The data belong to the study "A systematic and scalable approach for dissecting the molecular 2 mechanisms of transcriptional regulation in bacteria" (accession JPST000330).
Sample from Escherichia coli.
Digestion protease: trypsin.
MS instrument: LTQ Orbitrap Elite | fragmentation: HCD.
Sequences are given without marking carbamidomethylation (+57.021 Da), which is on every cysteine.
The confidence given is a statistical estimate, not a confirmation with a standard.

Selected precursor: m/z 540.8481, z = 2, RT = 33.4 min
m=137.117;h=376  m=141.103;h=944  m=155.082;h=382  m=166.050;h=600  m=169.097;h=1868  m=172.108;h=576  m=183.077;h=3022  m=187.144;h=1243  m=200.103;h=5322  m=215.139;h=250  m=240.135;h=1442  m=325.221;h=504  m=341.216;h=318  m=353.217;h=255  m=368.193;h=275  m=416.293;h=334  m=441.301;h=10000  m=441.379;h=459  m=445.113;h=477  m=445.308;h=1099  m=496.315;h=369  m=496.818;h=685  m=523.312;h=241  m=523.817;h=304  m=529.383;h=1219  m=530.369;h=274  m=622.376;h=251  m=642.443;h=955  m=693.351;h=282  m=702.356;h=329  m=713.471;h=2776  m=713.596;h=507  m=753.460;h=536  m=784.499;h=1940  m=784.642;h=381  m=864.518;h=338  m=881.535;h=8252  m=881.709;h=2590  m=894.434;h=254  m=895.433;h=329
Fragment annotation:
529.383  y4
441.301  y8 2+
200.103  b2
368.193  b4
496.818  y9-NH3 2+
183.077  b2-NH3
172.108  a2
141.103  internal PA-CO
169.097  internal PA
240.135  internal PAA
353.217  internal PAAI
Likeliest peptide: AQPAAIIRIK, probability 0.99
Mods: none; Formula: C49H89N15O12; Theoretical neutral mass: 1079.6815 Da; Intensity explained: 49%; Bonds covered: 3 of 9; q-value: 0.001; Source protein: Dihydroneopterin triphosphate 2'-epimerase (folX, P0AC21); Measured neutral mass: 1079.682 Da; Order not fixed by the main ion series: A1-Q2, P3-A4, A5-I6, I7-K10